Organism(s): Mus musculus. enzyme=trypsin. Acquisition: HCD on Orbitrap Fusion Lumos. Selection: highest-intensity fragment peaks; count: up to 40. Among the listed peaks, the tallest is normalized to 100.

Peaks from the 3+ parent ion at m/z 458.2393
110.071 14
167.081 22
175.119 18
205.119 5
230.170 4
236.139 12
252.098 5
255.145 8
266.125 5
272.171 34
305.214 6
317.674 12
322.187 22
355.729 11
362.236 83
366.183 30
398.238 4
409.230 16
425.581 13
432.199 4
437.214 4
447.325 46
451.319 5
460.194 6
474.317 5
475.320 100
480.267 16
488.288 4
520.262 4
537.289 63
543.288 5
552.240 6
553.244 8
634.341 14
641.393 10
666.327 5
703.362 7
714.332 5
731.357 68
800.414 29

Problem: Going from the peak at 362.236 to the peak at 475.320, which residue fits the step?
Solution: The spacing of 113.084 matches leucine or isoleucine (L/I), whose residue mass is 113.084.

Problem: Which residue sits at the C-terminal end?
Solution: Arginine, written R.

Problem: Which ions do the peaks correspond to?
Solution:
y1 +R 175.119
y2 +P 272.171
y3 +H 409.230
y3^2 205.119
y4 +A 480.267
y5 +G 537.289
y6 +P 634.341
y6^2 317.674
b1 +[TMTpro]-G 362.236
b2 +L 475.320
y2-NH3 255.145
y5-NH3 520.262
y7-H3PO4 703.362
y8-H3PO4 800.414
b4-H3PO4 641.393
a2 447.325
p-H3PO4^3 425.581
int(GAH) 266.125
imm H 110.071
cleaved tag 305.214

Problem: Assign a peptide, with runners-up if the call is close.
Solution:
- [TMTpro]-GLPS[Phospho]PGAHPR (0.99)